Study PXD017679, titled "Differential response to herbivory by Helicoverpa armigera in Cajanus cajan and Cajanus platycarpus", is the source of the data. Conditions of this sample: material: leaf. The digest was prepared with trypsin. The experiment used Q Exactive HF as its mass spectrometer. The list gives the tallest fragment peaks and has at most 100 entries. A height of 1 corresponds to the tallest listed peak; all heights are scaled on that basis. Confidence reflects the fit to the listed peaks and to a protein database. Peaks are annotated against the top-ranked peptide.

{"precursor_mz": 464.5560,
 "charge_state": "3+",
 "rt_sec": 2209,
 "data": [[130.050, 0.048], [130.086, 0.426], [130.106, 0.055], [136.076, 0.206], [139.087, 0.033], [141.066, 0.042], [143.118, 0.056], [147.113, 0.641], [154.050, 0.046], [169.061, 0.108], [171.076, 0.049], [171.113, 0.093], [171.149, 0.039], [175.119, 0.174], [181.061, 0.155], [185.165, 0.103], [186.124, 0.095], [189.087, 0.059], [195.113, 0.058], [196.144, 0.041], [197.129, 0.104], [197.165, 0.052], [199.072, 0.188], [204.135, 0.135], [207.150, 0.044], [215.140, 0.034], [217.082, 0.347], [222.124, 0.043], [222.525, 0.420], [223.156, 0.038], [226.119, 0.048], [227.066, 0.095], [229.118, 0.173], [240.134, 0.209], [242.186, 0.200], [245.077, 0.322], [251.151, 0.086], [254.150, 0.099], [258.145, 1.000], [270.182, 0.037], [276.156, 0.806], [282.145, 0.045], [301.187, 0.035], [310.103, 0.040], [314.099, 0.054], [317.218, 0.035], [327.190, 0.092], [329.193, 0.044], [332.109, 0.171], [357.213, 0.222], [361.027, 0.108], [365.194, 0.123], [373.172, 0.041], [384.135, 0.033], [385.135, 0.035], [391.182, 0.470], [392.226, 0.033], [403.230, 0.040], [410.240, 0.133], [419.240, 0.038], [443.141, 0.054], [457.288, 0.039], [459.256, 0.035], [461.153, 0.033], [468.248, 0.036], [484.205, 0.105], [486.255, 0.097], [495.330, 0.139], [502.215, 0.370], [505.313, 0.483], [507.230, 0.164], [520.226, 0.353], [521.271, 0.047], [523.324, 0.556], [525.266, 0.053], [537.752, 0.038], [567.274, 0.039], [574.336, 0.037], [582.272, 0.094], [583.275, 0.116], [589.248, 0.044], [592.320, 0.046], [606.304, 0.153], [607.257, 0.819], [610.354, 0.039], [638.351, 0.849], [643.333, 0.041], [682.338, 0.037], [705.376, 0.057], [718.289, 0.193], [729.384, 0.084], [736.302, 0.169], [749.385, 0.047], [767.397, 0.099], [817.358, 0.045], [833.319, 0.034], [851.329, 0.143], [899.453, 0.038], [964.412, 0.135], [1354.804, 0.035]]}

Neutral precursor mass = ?
It is 1390.646 Da, since (m/z − 1.00728) × 3 gives that value.

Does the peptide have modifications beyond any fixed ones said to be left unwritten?
No reportable modification.

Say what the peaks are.
147.11 (y1+), 276.16 (y2+), 391.18 (y3+), 520.23 (y4+), 607.26 (y5+), 736.30 (y6+), 851.33 (y7+), 964.41 (y8+), 130.09 (y1-NH3+), 258.15 (y2-H2O+), 373.17 (y3-H2O+), 502.22 (y4-H2O+), 589.25 (y5-H2O+), 718.29 (y6-H2O+), 833.32 (y7-H2O+), 537.75 (y9-H2O++), 169.06 (b2-H2O+), 282.15 (b3-H2O+), 410.24 (b4-H2O+), 523.32 (b5-H2O+), 638.35 (b6-H2O+), 767.40 (b7-H2O+), 143.12 (internal GL-CO), 171.11 (internal GL), 189.09 (internal ES-CO), 199.07 (internal ES-H2O), 217.08 (internal ES), 227.07 (internal DE-H2O), 229.12 (internal LD), 242.19 (internal LK), 245.08 (internal DE), 314.10 (internal DES-H2O), 332.11 (internal DES), 357.21 (internal KLD), 461.15 (internal DESE), 486.26 (internal KLDE)

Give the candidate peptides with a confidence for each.
#1 EGLKLDESEDEK (0.99)

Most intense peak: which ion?
You are looking at y2-H2O+ at m/z 258.145, which corresponds to the last 2 residues (EK), charge 1+ after loss of water.

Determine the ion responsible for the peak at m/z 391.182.
The ion at m/z 391.182 is y3+, corresponding to the last 3 residues (DEK), charge 1+.

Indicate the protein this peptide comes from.
Heat shock cognate protein 80 (KK1_028443, A0A151S4L4), residues 524 to 535 (not unique: other genes encoding it, 1).